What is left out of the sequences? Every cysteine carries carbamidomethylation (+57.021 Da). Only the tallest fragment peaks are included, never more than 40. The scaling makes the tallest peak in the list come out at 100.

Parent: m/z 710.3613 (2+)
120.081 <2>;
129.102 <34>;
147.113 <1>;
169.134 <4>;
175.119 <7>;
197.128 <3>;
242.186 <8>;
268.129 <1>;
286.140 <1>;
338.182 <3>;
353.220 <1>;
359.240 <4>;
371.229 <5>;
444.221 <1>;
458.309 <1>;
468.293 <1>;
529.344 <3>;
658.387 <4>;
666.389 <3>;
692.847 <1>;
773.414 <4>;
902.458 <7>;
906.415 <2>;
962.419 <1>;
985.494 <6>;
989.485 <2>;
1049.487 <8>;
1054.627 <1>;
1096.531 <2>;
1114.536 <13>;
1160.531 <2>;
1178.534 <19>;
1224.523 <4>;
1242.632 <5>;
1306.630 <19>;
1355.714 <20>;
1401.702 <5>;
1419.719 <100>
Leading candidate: LKEM[+15.9949]EDEAVALR [99%]
Mods: oxidation on M4
Chemical formula: C59H102N16O22S
Precursor error: +0.4 ppm
Bonds covered: 10 of 11
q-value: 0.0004
Observed mass: 1418.708 Da
Residues the ladder does not order: A10-L11
Interpreted peaks: 175.119 y1; 359.240 y3; 458.309 y4; 529.344 y5; 658.387 y6; 773.414 y7; 902.458 y8; 1049.487 y9; 1178.534 y10; 1306.630 y11; 242.186 b2; 371.229 b3; 962.419 b8; 985.494 y9-CH4SO; 1114.536 y10-CH4SO; 1160.531 y10-H2O; 1242.632 y11-CH4SO; 353.220 b3-H2O; 1419.719 prec

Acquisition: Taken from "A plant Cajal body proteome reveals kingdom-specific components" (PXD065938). The analysed material came from Nicotiana benthamiana. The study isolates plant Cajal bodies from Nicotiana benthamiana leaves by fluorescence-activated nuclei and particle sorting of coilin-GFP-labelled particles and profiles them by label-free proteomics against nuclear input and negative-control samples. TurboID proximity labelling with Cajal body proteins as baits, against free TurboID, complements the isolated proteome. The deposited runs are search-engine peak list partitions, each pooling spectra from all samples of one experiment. Sample conditions: material: leaf nuclear fractions and isolated Cajal bodies; extract: fluorescence-activated sorted nuclei and particles, crosslink reversed; method: label-free, Orbitrap Exploris 480, top20 HCD; pooled peak list. Digestion protease: trypsin. Fragment m/z values are singly charged equivalents where a charge could be assigned, and as recorded otherwise.